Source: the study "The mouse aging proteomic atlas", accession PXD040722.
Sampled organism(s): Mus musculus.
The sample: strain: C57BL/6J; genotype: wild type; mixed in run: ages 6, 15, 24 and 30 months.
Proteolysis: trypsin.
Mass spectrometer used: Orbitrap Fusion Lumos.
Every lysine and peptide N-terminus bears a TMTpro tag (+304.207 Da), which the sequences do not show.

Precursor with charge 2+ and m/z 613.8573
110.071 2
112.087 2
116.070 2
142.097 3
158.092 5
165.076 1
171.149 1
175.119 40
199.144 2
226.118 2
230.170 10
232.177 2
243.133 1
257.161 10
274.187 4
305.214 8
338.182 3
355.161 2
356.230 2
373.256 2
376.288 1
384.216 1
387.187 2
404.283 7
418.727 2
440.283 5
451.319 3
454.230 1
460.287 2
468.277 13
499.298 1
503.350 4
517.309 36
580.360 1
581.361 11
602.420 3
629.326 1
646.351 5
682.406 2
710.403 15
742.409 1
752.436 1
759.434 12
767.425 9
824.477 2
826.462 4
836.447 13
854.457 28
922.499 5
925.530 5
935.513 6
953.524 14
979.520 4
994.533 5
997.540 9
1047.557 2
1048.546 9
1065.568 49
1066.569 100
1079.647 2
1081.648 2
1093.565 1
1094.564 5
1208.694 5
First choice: YLEGSVVR (secure, 99%)
Mods: only the fixed ones
Formula: C49[13C]7H92N12[15N]2O16
Calculated monoisotopic mass: 1225.6991 Da
Precursor error: +0.7 ppm
Share of listed intensity explained: 51%
Cleavages seen: 7 of 7
Order not shown by the fragments: none
Fragment ions: imm(R-17) 112.087 | y1-17 158.092 | internal VV-28 171.149 | y1 175.119 | internal VV 199.144 | internal LE 243.133 | y2-17 257.161 | y2 274.187 | intact tag 305.214 | y3-17 356.230 | y3 373.256 | internal LEGS 387.187 | a1 440.283 | y4 460.287 | b1 468.277 | y5-18 499.298 | y5 517.309 | b2 581.361 | y6-17 629.326 | y6 646.351 | a3 682.406 | b3 710.403 | y7-17 742.409 | y7 759.434 | b4 767.425 | a5 826.462 | b5-18 836.447 | b5 854.457 | a6 925.530 | b6-18 935.513 | b6 953.524